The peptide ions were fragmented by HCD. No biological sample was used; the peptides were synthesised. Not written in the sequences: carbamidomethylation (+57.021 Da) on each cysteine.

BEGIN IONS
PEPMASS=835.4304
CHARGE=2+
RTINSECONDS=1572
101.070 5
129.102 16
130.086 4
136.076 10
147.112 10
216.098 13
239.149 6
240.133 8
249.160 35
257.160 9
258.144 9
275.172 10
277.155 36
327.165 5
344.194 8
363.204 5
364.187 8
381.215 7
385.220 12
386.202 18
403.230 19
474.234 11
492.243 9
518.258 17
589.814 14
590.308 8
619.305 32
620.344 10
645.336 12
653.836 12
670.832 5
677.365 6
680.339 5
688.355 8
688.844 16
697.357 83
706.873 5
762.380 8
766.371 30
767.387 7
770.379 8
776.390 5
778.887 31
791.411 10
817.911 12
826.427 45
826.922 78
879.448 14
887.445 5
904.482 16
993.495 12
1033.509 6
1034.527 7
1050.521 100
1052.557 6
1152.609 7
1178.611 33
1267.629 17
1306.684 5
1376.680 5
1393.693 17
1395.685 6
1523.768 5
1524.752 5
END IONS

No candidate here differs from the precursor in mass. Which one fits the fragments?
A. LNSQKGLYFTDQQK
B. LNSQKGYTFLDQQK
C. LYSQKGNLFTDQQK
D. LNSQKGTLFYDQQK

C, i.e. LYSQKGNLFTDQQK. b and y ions matched to peaks: 13 for A, 12 for B, 28 for C and 10 for D.

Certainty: 0.99
Ion assignments: 101.070 = imm. Q, 129.102 = y1-H2O, 130.086 = y1-NH3, 136.076 = imm. Y, 147.112 = y1, 216.098 = int SQ, 249.160 = a2, 257.160 = y2-H2O, 258.144 = y2-NH3, 275.172 = y2, 277.155 = b2, 344.194 = int SQK, 364.187 = b3, 385.220 = y3-H2O, 386.202 = y3-NH3, 403.230 = y3, 474.234 = b4-H2O, 492.243 = b4, 518.258 = y4, 589.814 = y10^2, 619.305 = y5, 620.344 = b5, 645.336 = y11-NH3^2, 653.836 = y11^2, 677.365 = b6, 688.355 = y12-H2O^2, 688.844 = y12-NH3^2, 697.357 = y12^2, 762.380 = b13^2, 766.371 = y6, 770.379 = y13-NH3^2, 778.887 = y13^2, 791.411 = b7, 826.427 = parent-H2O^2, 826.922 = parent-NH3^2, 879.448 = y7, 887.445 = b8-NH3, 904.482 = b8, 993.495 = y8, 1033.509 = y9-NH3, 1034.527 = b9-NH3, 1050.521 = y9, 1152.609 = b10, 1178.611 = y10, 1267.629 = b11, 1306.684 = y11, 1376.680 = y12-NH3, 1393.693 = y12, 1395.685 = b12, 1523.768 = b13